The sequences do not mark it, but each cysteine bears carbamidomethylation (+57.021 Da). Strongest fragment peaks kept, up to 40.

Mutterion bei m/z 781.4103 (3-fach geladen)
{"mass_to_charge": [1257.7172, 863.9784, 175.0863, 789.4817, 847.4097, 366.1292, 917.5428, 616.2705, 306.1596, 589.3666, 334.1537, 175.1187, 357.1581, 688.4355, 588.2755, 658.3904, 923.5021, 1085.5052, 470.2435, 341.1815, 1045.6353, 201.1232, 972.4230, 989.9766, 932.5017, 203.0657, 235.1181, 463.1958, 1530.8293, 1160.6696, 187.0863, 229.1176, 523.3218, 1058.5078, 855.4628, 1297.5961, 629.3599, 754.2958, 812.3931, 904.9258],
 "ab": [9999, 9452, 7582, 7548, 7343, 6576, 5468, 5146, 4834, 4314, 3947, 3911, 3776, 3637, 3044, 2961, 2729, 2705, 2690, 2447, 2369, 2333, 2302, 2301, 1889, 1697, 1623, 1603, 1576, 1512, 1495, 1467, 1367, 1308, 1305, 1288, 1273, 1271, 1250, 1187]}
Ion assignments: y1+ +R = 175.1187 | y5+ = 589.3666 | y6+ +V = 688.4355 | y7+ +T = 789.4817 | y8+ +Q = 917.5428 | y9+ +K = 1045.6353 | y9++ = 523.3218 | y10+ +D = 1160.6696 | y11+ +P = 1257.7172 | y11++ = 629.3599 | y13+ +CL = 1530.8293 | y15++ +PV = 863.9784 | y16++ +H = 932.5017 | b2+ +SD = 203.0657 | b3+ +Y = 366.1292 | b5+ +IH = 616.2705 | b7+ +PV = 812.3931 | b8+ +C = 972.4230 | b9+ +L = 1085.5052 | b11+ +PD = 1297.5961 | y15-NH3++ = 855.4628 | y16-H2O++ = 923.5021 | a5+ = 588.2755 | int. TV = 201.1232 | int. HP = 235.1181 | int. PDK = 341.1815 | int. PVC = 357.1581 | int. PVCL = 470.2435
Candidate: SDYIHPVCLPDKQTVTSLLR
Estimated confidence: very high
Elemental formula: C103H168N28O32S
Backbone bonds with an ion: 14 of 19
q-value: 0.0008
Order taken from the database: S1-D2, P6-V7, T16-L19

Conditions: Protease: trypsin. Acquisition instrument: Q Exactive Plus.